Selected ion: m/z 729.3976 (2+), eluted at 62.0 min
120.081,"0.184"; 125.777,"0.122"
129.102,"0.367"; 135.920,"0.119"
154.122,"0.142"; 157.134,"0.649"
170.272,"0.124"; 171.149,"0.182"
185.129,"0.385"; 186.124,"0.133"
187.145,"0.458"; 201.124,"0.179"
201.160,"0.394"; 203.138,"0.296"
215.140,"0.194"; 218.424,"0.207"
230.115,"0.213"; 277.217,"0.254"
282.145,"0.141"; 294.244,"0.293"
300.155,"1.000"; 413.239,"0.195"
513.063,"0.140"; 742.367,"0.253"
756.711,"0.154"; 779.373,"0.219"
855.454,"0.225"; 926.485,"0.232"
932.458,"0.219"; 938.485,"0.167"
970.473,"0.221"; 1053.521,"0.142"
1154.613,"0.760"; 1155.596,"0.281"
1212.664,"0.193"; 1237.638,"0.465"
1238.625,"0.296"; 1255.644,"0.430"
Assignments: 203.14 y2; 932.46 y8; 185.13 b2; 300.16 b3; 413.24 b4; 926.49 b8; 1154.61 b10; 1255.64 b11; 282.15 b3-H2O; 1237.64 b11-H2O; 1238.63 b11-NH3; 157.13 a2; 187.15 internal-TI-CO; 215.14 internal-TI
Candidate peptides:
- LADLLERDLDTIA (very high)
Elemental formula: C63H108N16O23
Theoretical neutral mass: 1456.7773 Da
Error: +2.3 ppm
Intensity explained: 54%
Cleavages seen: 7 of 12
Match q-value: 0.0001

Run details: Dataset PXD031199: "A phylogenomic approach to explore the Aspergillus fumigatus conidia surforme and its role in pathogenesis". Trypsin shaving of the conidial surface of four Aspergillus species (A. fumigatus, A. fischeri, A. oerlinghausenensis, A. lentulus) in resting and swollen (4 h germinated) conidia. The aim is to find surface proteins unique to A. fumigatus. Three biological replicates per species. Experimental condition: material: conidial surface peptides (trypsin shaving); medium: potato dextrose agar. Protease: trypsin. Recorded on Q Exactive HF.